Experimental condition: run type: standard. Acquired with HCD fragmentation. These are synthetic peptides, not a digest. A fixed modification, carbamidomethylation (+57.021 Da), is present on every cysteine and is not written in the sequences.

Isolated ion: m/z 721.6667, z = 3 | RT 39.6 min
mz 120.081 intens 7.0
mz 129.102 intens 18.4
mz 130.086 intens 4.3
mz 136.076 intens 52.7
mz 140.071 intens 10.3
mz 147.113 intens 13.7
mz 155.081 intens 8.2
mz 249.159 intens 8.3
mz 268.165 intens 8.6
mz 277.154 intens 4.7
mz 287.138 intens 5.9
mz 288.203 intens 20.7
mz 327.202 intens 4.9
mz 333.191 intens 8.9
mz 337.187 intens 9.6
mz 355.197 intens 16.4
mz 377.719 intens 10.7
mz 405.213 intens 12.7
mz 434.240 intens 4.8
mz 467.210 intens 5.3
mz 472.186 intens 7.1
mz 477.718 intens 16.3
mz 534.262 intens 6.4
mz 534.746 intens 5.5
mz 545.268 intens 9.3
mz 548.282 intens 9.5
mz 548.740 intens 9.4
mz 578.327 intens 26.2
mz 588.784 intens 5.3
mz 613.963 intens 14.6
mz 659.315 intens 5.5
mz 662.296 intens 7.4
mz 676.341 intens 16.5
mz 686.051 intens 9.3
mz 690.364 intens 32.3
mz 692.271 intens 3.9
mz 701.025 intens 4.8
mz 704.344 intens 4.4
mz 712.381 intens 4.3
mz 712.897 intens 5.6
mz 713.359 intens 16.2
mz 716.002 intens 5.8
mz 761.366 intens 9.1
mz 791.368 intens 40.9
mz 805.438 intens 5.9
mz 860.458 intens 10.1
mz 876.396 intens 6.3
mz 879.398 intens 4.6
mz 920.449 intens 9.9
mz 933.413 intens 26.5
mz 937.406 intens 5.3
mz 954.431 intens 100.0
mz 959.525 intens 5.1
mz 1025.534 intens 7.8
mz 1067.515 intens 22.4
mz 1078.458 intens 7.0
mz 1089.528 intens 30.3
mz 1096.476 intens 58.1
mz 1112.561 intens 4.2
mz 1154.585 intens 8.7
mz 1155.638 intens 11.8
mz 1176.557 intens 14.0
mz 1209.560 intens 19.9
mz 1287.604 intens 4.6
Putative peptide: KEFPCVDGYIYDQNTWK (near certain, 99%)
Mods: only the fixed ones | Calculated monoisotopic mass: 2161.9779 Da | Backbone bonds with an ion: 13 of 16 | Precursor neutral mass: 2161.978 Da | Order not fixed by the main ion series: K1-F3, P4-C5
Peaks accounted for:
- imm. F, 120.081
- y1-H2O, 129.102
- y1-NH3, 130.086
- imm. Y, 136.076
- y1, 147.113
- internal YI-CO, 249.159
- internal YI, 277.154
- y2, 333.191
- b3, 405.213
- y3, 434.240
- b8(2+), 467.210
- internal PCVD, 472.186
- y7(2+), 477.718
- y8(2+), 534.262
- y4, 548.282
- b9(2+), 548.740
- y5-NH3, 659.315
- b5, 662.296
- y5, 676.341
- internal PCVDGY, 692.271
- b6, 761.366
- y6, 791.368
- b7, 876.396
- b8, 933.413
- y7-NH3, 937.406
- y7, 954.431
- y8, 1067.515
- b9-H2O, 1078.458
- b9, 1096.476
- b10, 1209.560
- y10, 1287.604